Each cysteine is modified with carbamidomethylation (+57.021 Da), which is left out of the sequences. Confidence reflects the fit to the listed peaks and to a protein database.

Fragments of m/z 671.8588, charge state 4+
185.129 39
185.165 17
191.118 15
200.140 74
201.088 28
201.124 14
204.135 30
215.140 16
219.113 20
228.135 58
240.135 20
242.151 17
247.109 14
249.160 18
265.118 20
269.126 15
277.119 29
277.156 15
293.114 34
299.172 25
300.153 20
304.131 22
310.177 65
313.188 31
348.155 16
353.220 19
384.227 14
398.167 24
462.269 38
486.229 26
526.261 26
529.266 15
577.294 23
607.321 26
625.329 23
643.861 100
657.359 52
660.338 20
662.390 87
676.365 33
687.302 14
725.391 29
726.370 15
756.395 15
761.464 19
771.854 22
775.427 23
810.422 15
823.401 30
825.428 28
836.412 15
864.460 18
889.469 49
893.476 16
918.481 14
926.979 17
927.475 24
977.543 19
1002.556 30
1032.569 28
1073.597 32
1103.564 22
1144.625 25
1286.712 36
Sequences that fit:
#1 AIQAFEYLVAEYPGNEKVPAALYK 90%
Chemical formula: C127H190N28O36; Precursor mass error: +6.1 ppm; Matched intensity: 37%; Organism: Nitrospira moscoviensis; Order not shown by the fragments: A1-I2, F5-E6, L8-V9, A10-E11, P13-K17, P19-L22, Y23-K24
Peak annotations: b(2)+ at 185.129, PAA internal at 240.135, PGN internal at 269.126, y(2)+ at 310.177, b(3)+ at 313.188, AFE internal at 348.155, PAAL internal at 353.220, b(4)+ at 384.227, PGNE internal at 398.167, PGNEK internal at 526.261, PGNEKV internal at 625.329, y(12)++ at 643.861, b(6)+ at 660.338, y(6)+ at 662.390, y(13)++ at 725.391, y(7)+ at 761.464, b(7)+ at 823.401, y(15)++ at 825.428, b(8)-H2O+ at 918.481, y(12)+ at 1286.712

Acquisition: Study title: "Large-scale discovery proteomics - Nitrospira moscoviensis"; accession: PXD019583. Derived from Nitrospira moscoviensis. Recorded for this sample: strain: M-1; genome: NZ_CP011801.1; material: cells; medium: NOB mineral salts medium with nitrite; setting: membrane bioreactor, steady state; extract: membrane protein fraction (DDM solubilised). The proteins underwent trypsin digestion. These spectra were measured on Q Exactive.